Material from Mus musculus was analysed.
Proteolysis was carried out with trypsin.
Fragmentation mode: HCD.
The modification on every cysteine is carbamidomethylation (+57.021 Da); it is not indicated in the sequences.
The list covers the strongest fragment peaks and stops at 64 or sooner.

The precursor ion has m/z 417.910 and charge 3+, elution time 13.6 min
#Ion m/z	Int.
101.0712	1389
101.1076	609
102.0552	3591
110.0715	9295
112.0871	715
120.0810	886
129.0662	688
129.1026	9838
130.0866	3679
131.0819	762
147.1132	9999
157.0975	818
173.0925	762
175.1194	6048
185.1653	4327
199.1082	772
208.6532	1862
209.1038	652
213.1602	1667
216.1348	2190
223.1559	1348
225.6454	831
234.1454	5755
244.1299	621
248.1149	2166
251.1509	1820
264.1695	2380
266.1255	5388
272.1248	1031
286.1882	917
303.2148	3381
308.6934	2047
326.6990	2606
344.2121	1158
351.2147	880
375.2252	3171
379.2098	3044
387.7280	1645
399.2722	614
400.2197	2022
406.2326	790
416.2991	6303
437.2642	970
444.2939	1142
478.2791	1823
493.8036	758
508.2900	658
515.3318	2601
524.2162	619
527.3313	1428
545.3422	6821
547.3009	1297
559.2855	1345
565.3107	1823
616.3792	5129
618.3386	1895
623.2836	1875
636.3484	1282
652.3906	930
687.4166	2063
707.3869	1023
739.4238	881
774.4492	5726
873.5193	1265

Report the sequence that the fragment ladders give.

The precursor, m/z 417.910 with charge state 3+, has neutral mass 1250.708 Da.

Beginning at water plus a proton (19.018), read the y ions from the C-terminus:
y1 175.1194: +156.1016 = R
y2 303.2148: +128.0954 = K
y3 416.2991: +113.0843 = L/I
y4 545.3422: +129.0431 = E
y5 616.3792: +71.0370 = A
y6 687.4166: +71.0374 = A
y7 774.4492: +87.0326 = S
y8 873.5193: +99.0701 = V
From the last y ion to the whole peptide (MH+): 378.20 = an unassigned stretch

From the N-terminus, the b series, with one proton (1.007) as its origin:
b(n) 129.0662: +128.0589 = a gap that fits Q, or A + G (order open)
b(n) 266.1255: +137.0593 = H
b(n) 379.2098: +113.0843 = L/I
b(n) 478.2791: +99.0693 = V
b(n) 565.3107: +87.0316 = S
b(n) 636.3484: +71.0377 = A
b(n) 707.3869: +71.0385 = A

Reading, N- to C-terminus: <128.0589>HLVSAAELKR (unresolved stretches are given as masses). L stands for leucine or isoleucine, which have the same mass.

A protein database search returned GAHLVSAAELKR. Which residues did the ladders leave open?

128.0589 = GA (calculated 128.059)
The peptide's calculated mass is 1250.710 Da.

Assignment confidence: confident, 99%
Ions assigned: 101.0712 is a2; 101.1076 is immonium K; 102.0552 is immonium E; 110.0715 is immonium H; 112.0871 is immonium R-NH3; 129.0662 is b2; 175.1194 is y1; 185.1653 is LV-CO internal; 208.6532 is y3^2; 209.1038 is AH internal; 213.1602 is LV internal; 223.1559 is HL-CO internal; 248.1149 is b3-H2O; 251.1509 is HL internal; 264.1695 is y4-H2O^2; 266.1255 is b3; 272.1248 is AAE internal; 286.1882 is y2-NH3; 303.2148 is y2; 308.6934 is y5^2; 344.2121 is y6^2; 351.2147 is a4; 375.2252 is y10^3; 379.2098 is b4; 387.7280 is y7^2; 399.2722 is y3-NH3; 416.2991 is y3; 437.2642 is y8^2; 478.2791 is b5; 493.8036 is y9^2; 527.3313 is y4-H2O; 545.3422 is y4; 547.3009 is b6-H2O; 565.3107 is b6; 616.3792 is y5; 618.3386 is b7-H2O; 636.3484 is b7; 687.4166 is y6; 707.3869 is b8; 774.4492 is y7; 873.5193 is y8